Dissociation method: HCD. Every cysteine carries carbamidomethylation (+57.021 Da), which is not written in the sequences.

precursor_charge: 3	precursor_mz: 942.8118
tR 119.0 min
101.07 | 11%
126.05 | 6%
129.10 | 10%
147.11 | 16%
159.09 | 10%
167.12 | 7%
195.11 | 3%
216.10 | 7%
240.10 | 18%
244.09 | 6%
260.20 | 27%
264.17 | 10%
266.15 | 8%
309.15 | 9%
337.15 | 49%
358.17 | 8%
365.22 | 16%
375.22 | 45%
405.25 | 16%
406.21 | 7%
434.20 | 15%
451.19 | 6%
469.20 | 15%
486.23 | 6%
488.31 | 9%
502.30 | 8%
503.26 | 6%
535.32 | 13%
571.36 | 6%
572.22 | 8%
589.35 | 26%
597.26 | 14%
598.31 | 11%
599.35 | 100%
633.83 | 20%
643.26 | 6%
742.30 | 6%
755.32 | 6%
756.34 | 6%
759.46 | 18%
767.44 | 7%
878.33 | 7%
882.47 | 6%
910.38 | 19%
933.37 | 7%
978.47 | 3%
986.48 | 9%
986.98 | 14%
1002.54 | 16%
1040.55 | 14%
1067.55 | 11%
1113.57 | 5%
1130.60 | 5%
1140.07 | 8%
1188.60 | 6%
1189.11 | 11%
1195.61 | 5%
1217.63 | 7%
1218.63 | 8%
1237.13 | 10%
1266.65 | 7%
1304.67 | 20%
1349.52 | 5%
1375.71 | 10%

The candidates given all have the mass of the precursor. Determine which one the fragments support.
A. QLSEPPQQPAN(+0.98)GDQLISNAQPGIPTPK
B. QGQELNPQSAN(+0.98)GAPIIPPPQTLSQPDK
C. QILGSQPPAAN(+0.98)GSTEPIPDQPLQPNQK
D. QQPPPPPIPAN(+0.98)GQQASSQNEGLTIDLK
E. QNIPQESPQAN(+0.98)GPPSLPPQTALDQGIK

Choice D (QQPPPPPIPAN(+0.98)GQQASSQNEGLTIDLK). Ion matches (b and y): 1 for A, 1 for B, 3 for C, 16 for D and 2 for E.

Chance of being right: 95%
What each peak is:
- 147.11: y1 +K
- 260.20: y2 +L
- 375.22: y3 +D
- 488.31: y4 +I
- 589.35: y5 +T
- 759.46: y7 +GL
- 1002.54: y9 +NE
- 1130.60: y10 +Q
- 1217.63: y11 +S
- 1304.67: y12 +S
- 1375.71: y13 +A
- 986.48: y19^2
- 1140.07: y22^2 +PPI
- 1188.60: y23^2 +P
- 1237.13: y24^2 +P
- 1195.61: b12
- 129.10: y1-H2O
- 1113.57: y10-NH3
- 240.10: b2-NH3
- 337.15: b3-NH3
- 434.20: b4-NH3
- 101.07: a1
- 167.12: PP-CO internal
- 195.11: PP internal
- 216.10: SQ internal
- 244.09: NE internal
- 405.25: PPPI internal
- 469.20: PAN(+0.98)GQ internal
- 502.30: PPPPI internal
- 597.26: PAN(+0.98)GQQ internal
- 599.35: PPPPPI internal
- 986.98: y19^2 isotope
- 1189.11: y23^2 isotope
- 1218.63: y11 isotope